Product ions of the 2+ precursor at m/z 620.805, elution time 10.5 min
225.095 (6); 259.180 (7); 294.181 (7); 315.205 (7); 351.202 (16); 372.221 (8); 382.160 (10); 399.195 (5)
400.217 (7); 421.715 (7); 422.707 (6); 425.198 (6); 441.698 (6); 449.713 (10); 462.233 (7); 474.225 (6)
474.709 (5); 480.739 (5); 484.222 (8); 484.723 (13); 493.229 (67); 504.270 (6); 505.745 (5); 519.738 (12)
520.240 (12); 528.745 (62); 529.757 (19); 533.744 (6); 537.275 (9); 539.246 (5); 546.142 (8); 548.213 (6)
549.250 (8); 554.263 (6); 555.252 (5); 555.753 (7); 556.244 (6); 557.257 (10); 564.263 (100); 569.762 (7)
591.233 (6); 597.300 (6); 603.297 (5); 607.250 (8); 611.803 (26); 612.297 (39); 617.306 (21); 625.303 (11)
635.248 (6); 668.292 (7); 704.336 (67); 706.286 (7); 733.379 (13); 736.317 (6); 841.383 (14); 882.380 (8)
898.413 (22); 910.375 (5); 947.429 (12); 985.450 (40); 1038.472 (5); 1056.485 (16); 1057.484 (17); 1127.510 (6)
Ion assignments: [(294.181, "y2"), (351.202, "y3"), (617.306, "y5"), (704.336, "y6"), (841.383, "y7"), (898.413, "y8"), (449.713, "y8^2"), (985.450, "y9"), (493.229, "y9^2"), (1056.485, "y10"), (528.745, "y10^2"), (1127.510, "y11"), (564.263, "y11^2"), (400.217, "b5"), (537.275, "b6"), (947.429, "b10"), (474.225, "b10^2"), (462.233, "y4-H2O"), (484.222, "y9-H2O^2"), (484.723, "y9-NH3^2"), (1038.472, "y10-H2O"), (519.738, "y10-H2O^2"), (520.240, "y10-NH3^2"), (555.252, "y11-H2O^2"), (555.753, "y11-NH3^2"), (372.221, "a5"), (611.803, "precursor-H2O^2"), (612.297, "precursor-NH3^2"), (225.095, "int. HS"), (1057.484, "y10 13C")]
Best match: LAASGHSHEGFK (confidence 0.99)
Molecular formula: C54H81N17O17
Calculated mass: 1239.5996 Da
Intensity explained: 73%
Bond coverage: 9 of 11
Precursor neutral mass: 1239.595 Da
Order not fixed by the main ion series: H8-E9, F11-K12

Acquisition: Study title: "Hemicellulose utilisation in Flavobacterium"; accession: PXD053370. The sample was taken from Flavobacterium sp. F52. The sample: strain: DSM2064 (UW101); material: whole cells; medium: minimal A medium with glucose. Cleaved with trypsin. Instrument for these spectra: Orbitrap Fusion.